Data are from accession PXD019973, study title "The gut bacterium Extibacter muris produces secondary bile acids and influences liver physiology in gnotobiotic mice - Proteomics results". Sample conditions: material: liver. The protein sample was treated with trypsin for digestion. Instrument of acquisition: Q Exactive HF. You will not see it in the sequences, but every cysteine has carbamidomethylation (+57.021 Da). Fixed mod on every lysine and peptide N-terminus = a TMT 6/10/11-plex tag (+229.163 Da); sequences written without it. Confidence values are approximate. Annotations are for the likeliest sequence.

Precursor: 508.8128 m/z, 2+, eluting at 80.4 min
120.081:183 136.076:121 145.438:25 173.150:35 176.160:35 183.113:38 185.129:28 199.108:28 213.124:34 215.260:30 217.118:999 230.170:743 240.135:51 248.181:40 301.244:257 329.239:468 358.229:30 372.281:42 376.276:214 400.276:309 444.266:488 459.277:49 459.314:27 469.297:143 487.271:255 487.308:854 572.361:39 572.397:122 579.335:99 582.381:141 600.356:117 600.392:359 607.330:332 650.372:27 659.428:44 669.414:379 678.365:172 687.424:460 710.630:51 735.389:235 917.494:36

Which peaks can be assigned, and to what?
199.108 [y(2)-H2O+], 217.118 [y(2)+], 230.170 [intact tag], 301.244 [a(1)+], 329.239 [b(1)+], 372.281 [a(2)+], 400.276 [b(2)+], 459.314 [a(3)+], 469.297 [b(3)-H2O+], 487.308 [b(3)+], 572.397 [a(4)+], 582.381 [b(4)-H2O+], 600.392 [b(4)+], 659.428 [a(5)+], 669.414 [b(5)-H2O+], 687.424 [b(5)+]

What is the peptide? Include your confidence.
VASISLPT
Confidence in the match: 99%

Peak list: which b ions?
b1, b2, b3, b4 and b5.